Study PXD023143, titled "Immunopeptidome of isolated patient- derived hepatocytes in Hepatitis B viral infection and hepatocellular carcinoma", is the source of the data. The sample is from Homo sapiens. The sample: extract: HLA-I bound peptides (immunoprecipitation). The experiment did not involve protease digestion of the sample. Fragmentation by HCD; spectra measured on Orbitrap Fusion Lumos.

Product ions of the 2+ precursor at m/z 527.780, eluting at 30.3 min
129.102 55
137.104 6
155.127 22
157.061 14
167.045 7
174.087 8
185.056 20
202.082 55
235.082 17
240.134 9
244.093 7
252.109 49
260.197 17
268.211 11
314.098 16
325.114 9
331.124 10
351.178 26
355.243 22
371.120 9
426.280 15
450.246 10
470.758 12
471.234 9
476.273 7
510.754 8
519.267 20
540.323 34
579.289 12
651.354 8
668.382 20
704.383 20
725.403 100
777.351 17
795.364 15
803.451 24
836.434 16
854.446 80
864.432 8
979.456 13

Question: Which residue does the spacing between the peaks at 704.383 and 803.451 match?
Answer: The two peaks differ by 99.068; this matches valine (V), residue mass 99.068.

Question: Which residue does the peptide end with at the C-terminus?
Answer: Leucine or isoleucine, written L/I.

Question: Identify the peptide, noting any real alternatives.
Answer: {"NHVVESEKL": "very strong"}

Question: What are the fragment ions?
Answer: 235.08 [b2-NH3], 252.11 [b2], 260.20 [y2], 351.18 [b3], 450.25 [b4], 470.76 [y8^2+], 476.27 [y4], 519.27 [parent-NH3^2+], 579.29 [b5], 704.38 [y6], 777.35 [b7-H2O], 795.36 [b7], 803.45 [y7]

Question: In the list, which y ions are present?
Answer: y2, y4, y6, y7 and y8.

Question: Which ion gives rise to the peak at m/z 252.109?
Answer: The ion b2 gives the peak at m/z 252.109; it corresponds to the first 2 residues (NH), charge 1+.

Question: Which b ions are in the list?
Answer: b2, b3, b4, b5 and b7.

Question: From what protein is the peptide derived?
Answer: Tetratricopeptide repeat protein 39B (TTC39B, Q5VTQ0), residues 609 to 617.